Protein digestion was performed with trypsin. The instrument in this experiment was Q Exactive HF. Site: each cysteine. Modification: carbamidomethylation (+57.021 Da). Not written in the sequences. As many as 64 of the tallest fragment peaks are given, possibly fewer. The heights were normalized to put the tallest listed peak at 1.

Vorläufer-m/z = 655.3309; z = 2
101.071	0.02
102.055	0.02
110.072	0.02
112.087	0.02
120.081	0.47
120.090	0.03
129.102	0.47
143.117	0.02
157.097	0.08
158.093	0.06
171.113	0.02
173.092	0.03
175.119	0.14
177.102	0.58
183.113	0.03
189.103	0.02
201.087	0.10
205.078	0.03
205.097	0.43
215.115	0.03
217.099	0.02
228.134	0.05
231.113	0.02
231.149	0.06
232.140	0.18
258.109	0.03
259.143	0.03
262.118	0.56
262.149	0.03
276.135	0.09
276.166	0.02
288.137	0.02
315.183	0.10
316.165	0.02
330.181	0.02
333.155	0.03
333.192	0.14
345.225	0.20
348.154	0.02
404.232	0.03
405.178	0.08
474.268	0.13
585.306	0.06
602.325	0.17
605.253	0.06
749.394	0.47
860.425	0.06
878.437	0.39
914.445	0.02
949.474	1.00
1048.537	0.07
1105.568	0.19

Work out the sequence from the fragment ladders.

Precursor at m/z 655.3309 and 2+, hence neutral mass 1308.647 Da.

Reading the y ions from the C-terminus, with water plus a proton (19.018) as the start:
y1 175.119: +156.101 = R
y2 232.140: +57.021 = G
y3 345.225: +113.085 = L/I
y4 474.268: +129.043 = E
y5 602.325: +128.057 = Q
y6 749.394: +147.069 = F
y7 878.437: +129.043 = E
y8 949.474: +71.037 = A
y9 1048.537: +99.063 = V
y10 1105.568: +57.031 = G
Last y ion to MH+: 204.09 = possibly F + G (order not shown)

Stepping through the b ions from the N-terminus, beginning from a proton (1.007):
b2 205.097: +204.090 = possibly F + G (order not shown)
b3 262.118: +57.021 = G

From these steps alone: [gap 204.090]GVAEFQELGR. Any L could be I.

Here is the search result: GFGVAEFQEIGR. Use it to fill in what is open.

GF weighs 204.090, for the gap of 204.090.
Whole peptide: calculated 1308.646 Da, measured 1308.647.

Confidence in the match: almost certain
Marked peaks:
m/z 101.071: immonium Q
m/z 102.055: immonium E
m/z 112.087: immonium R-NH3
m/z 120.081: immonium F
m/z 129.102: internal GV-CO
m/z 143.117: internal VA-CO
m/z 157.097: internal GV
m/z 158.093: y1-NH3
m/z 171.113: internal VA
m/z 173.092: internal AE-CO
m/z 175.119: y1
m/z 177.102: a2
m/z 201.087: internal AE
m/z 205.097: b2
m/z 215.115: y2-NH3
m/z 228.134: internal GVA
m/z 232.140: y2
m/z 258.109: internal QE
m/z 262.118: b3
m/z 276.135: internal FQ
m/z 345.225: y3
m/z 348.154: internal AEF
m/z 405.178: internal EFQ
m/z 474.268: y4
m/z 602.325: y5
m/z 749.394: y6
m/z 860.425: y7-H2O
m/z 878.437: y7
m/z 949.474: y8
m/z 1048.537: y9
m/z 1105.568: y10